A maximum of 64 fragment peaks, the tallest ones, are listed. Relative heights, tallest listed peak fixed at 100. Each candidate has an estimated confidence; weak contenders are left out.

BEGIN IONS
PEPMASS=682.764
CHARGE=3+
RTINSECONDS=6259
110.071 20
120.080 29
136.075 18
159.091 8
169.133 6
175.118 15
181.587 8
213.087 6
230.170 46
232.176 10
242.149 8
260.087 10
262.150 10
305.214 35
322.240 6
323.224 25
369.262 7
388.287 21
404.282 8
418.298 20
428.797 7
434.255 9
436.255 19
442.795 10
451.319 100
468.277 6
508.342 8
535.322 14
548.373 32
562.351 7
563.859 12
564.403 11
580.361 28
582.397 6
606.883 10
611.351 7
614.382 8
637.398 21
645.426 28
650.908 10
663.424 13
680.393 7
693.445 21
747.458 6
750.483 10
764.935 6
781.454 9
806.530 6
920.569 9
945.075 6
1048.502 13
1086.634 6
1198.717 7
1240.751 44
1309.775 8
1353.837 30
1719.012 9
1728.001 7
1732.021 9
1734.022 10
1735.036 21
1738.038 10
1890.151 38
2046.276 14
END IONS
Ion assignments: 451.32: y1 +K(tmtpro); 580.36: y2 +E; 693.45: y3 +L; 806.53: y4 +L; 920.57: y5 +N; 1309.78: y8 +FLE; 369.26: b1++ +(tmtpro)-K(tmtpro); 442.80: b2++ +F; 563.86: b4++ +LE; 1240.75: b5 +N; 1353.84: b6 +L; 562.35: y2-H2O; 2046.28: prec; 120.08: Imm-F; 305.21: cleaved tag
What it could be:
  (tmtpro)-K(tmtpro)FLENLLEK(tmtpro): 99%
Modifications: a TMTpro tag on the N-terminus, a TMTpro tag on K1 and a TMTpro tag on K9; Chemical formula: C77[13C]21H163N15[15N]6O24; Calculated monoisotopic mass: 2045.2706 Da; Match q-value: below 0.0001; Source protein: DnaJ heat shock protein family (Hsp40) member C13 (Dnajc13, D4AFX7); Observed mass: 2045.270 Da; Stretches of unproven order: L3-E4

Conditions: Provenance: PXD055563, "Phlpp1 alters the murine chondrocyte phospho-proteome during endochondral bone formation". Organism of origin: Mus musculus. Protease: trypsin. The instrument in this experiment was Orbitrap Fusion Lumos.